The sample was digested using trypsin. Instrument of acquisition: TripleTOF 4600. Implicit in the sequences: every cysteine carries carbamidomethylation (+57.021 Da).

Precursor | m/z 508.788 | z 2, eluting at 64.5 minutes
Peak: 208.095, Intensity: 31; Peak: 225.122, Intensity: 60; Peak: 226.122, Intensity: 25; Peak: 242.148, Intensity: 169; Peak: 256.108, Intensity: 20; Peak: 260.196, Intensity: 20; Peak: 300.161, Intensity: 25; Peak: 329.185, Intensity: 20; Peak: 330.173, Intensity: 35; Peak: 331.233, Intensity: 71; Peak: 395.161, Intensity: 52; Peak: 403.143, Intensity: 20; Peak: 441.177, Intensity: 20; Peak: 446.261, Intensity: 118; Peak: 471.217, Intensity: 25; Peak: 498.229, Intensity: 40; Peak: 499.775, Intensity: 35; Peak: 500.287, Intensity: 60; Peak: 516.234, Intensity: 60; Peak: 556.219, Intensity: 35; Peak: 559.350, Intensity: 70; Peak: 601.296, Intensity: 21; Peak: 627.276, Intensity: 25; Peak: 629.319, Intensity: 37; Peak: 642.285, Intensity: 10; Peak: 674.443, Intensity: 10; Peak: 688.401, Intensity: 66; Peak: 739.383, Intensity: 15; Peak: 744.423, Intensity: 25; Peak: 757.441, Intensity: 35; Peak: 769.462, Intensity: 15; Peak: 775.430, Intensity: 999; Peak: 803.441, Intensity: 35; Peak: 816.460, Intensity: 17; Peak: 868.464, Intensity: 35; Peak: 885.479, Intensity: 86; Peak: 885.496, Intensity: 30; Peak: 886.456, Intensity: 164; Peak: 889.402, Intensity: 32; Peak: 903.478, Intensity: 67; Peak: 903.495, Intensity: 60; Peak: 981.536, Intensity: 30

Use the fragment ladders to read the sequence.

From precursor m/z 508.788 and charge 2+, the neutral mass comes to 1015.561 Da.

y series from the C-terminal end, starting value H2O + H+ (19.018):
y2 260.196: +241.178 = tentatively K + L/I, order unknown
y3 331.233: +71.037 = A
y4 446.261: +115.028 = D
y5 559.350: +113.089 = L/I
y6 688.401: +129.051 = E
y7 775.430: +87.029 = S
y8 903.478: +128.048 = Q
Whole peptide (MH+) minus the last y ion: 113.09 = L/I

The b series is read from the N-terminus and starts from a proton (1.007):
b2 242.148: +241.141 = tentatively L/I + Q, order unknown
b3 329.185: +87.037 = S

So far the sequence reads LQSELDA(241.178 Da), with masses in place of the unread parts. Mass does not tell L from I, so L stands for either.

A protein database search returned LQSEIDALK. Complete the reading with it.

241.178 Da is LK, whose residues add up to 241.179.
Total: 1015.555 Da calculated, 1015.561 Da from the precursor.

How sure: 95%
Labelled peaks: b2-17 = 225.122; b2 = 242.148; y2 = 260.196; b3 = 329.185; y3 = 331.233; y4 = 446.261; precursor-18^2+ = 499.775; y5 = 559.350; y6 = 688.401; y7 = 775.430; y8-18 = 885.479; y8-17 = 886.456; y8 = 903.478